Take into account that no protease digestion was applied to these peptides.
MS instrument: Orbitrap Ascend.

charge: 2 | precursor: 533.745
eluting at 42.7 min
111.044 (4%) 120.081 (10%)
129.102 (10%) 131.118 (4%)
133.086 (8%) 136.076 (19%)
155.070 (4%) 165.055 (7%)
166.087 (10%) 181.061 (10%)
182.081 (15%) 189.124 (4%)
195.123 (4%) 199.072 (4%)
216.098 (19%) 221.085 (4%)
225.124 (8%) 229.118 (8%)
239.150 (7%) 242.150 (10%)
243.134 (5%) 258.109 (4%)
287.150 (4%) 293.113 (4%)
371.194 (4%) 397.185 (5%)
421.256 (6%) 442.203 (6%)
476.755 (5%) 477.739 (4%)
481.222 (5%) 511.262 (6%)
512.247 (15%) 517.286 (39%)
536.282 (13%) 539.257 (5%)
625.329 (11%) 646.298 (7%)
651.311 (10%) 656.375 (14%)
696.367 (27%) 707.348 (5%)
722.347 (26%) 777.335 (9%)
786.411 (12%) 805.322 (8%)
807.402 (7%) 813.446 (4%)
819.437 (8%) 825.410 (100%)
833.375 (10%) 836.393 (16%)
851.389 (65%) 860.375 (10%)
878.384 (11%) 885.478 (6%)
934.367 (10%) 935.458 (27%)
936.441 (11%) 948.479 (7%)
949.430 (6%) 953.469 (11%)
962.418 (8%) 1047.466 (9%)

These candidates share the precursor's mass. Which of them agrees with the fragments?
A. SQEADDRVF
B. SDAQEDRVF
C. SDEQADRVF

A, which is SQEADDRVF. Looking at matched b and y ions, we get 7 for A, 3 for B and 3 for C.

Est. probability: 99%
Peak annotations:
120.081 → F immonium
166.087 → y1
199.072 → b2-NH3
216.098 → b2
421.256 → y3
442.203 → b8-H2O^2
481.222 → y8-H2O^2
536.282 → y4
651.311 → y5
722.347 → y6
833.375 → y7-H2O
851.389 → y7
962.418 → y8-NH3
Probably co-isolated: IQEALSRSY (2+), giving y1 182.081, b2 242.150, b3 371.194, y4 512.247, y5 625.329, y6 696.367, y7 825.410, b8 885.478, y8 953.469